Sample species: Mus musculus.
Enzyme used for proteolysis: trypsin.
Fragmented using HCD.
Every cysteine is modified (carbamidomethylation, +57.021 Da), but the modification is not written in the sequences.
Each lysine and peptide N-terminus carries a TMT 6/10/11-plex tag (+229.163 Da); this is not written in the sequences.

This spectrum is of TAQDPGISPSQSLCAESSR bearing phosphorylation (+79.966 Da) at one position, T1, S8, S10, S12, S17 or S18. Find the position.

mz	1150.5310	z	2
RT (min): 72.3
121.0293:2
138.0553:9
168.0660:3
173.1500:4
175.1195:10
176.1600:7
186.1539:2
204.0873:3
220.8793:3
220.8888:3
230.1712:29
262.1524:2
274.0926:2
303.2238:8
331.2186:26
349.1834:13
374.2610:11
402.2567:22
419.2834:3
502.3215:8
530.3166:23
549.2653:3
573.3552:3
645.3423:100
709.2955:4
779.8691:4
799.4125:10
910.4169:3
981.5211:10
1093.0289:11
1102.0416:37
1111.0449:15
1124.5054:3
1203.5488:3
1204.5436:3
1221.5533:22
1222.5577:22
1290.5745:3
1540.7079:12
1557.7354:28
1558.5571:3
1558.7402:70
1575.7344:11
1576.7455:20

With the modification on S8 there is a fit to y10 at 1124.5054 and y11 at 1221.5533; with it on S10 there is not. It is S8, and not S12, that fits y10 at 1124.5054 and y11 at 1221.5533. The signal assigned to b1 at 331.2186, b3 at 530.3166 and b4 at 645.3423 is compatible with S8 and not with T1. The site is S8: TAQDPGIS(ph)PSQSLCAESSR.

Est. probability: 0.99
Peak annotations: 645.3423 (b4) | 230.1712 (intact tag) | 1557.7354 (y15-H3PO4) | 331.2186 (b1) | 530.3166 (b3) | 1222.5577 (y11 13C) | 1221.5533 (y11) | 402.2567 (b2) | 349.1834 (y3) | 374.2610 (a2) | 175.1195 (y1) | 799.4125 (b6) | 981.5211 (b8-H3PO4) | 303.2238 (a1) | 502.3215 (a3) | 709.2955 (y6) | 1290.5745 (y12-H3PO4) | 549.2653 (y5) | 1204.5436 (y11-H2O 13C) | 1124.5054 (y10) | 1203.5488 (y11-H2O) | 262.1524 (y2)